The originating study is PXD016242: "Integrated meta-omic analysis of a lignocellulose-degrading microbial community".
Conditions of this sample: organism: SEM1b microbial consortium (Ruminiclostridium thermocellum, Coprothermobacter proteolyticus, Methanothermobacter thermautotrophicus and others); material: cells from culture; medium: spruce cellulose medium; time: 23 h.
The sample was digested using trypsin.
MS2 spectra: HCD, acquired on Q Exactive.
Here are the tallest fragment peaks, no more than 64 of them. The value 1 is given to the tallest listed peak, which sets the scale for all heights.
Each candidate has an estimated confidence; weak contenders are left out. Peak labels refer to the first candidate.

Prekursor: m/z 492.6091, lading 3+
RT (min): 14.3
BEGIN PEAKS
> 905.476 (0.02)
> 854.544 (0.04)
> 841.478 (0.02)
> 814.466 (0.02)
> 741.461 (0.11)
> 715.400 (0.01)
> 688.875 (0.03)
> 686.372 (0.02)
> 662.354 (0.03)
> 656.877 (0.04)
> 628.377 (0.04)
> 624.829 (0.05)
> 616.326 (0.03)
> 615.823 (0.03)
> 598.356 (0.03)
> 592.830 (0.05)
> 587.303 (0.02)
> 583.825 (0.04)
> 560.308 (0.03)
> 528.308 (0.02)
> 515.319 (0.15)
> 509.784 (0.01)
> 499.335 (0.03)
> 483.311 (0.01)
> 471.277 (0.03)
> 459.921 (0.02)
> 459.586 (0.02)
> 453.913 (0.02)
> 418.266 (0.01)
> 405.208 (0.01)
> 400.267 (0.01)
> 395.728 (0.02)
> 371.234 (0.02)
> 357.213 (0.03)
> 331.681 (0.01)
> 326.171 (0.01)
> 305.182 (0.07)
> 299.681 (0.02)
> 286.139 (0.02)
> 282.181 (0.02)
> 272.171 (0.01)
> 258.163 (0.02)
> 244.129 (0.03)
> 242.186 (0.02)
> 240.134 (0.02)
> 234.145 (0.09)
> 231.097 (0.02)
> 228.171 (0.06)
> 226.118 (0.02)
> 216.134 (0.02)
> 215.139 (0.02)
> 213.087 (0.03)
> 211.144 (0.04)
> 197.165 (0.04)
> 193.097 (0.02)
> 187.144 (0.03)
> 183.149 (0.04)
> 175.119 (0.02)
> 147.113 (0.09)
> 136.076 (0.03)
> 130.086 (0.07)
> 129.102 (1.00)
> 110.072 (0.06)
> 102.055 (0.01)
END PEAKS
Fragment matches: 147.113 y1; 234.145 y2; 305.182 y3; 418.266 y4; 515.319 y5; 258.163 y5(2+); 662.354 y6; 331.681 y6(2+); 395.728 y7(2+); 905.476 y8; 509.784 y9(2+); 560.308 y10(2+); 624.829 y11(2+); 688.875 y12(2+); 459.586 y12(3+); 228.171 b2; 357.213 b3; 686.372 b6; 814.466 b7; 129.102 y1-H2O; 130.086 y1-NH3; 216.134 y2-H2O; 598.356 y6-CH4SO; 299.681 y6-CH4SO(2+); 841.478 y8-CH4SO; 528.308 y10-CH4SO(2+); 592.830 y11-CH4SO(2+); 615.823 y11-H2O(2+); 656.877 y12-CH4SO(2+); 211.144 b2-NH3; 471.277 precursor-CH4SO(3+); 282.181 internal-PLA; 102.055 E immonium; 459.921 y12(3+) M+1; 616.326 y11-H2O(2+) M+1
Candidate sequences: {"VKETLDKM[Oxidation]PLASK": "99%"}
Modified residues: oxidation on M8
Error: -0.7 ppm
Explained intensity: 74%
Backbone bonds with an ion: 12 of 12
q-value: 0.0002
Species: Coprothermobacter proteolyticus
Stretches of unproven order: none